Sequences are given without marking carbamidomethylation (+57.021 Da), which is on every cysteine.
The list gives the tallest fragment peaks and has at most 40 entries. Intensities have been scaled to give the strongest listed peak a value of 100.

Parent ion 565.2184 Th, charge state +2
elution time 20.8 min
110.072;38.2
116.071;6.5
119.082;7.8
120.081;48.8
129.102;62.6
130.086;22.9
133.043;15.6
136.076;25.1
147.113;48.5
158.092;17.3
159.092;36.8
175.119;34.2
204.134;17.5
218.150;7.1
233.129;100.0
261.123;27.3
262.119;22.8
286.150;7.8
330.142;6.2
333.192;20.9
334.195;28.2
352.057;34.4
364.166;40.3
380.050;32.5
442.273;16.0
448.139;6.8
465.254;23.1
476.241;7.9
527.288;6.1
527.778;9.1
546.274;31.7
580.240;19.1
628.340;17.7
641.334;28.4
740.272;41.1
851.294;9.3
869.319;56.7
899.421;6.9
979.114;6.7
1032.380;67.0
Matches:
#1 PYECSECGK, probability 85%
Mods: only the fixed ones; Chemical formula: C45H68N12O18S2; Calculated monoisotopic mass: 1128.4216 Da; Bonds covered: 7 of 8; Neutral mass: 1128.422 Da; Residues the ladder does not order: S5-E6
Peak identities:
m/z 233.13: a2
m/z 1032.38: y8
m/z 129.10: y1-H2O
m/z 869.32: y7
m/z 147.11: y1
m/z 740.27: y6
m/z 364.17: y3
m/z 261.12: b2
m/z 136.08: Y immonium
m/z 130.09: y1-NH3
m/z 580.24: y5
m/z 204.13: y2
m/z 133.04: C(cam) immonium

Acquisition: The sample was obtained from Homo sapiens. Conditions of this sample: material: cell line; strain: OVCA433. Proteins were proteolysed with trypsin. Fragmentation type: HCD.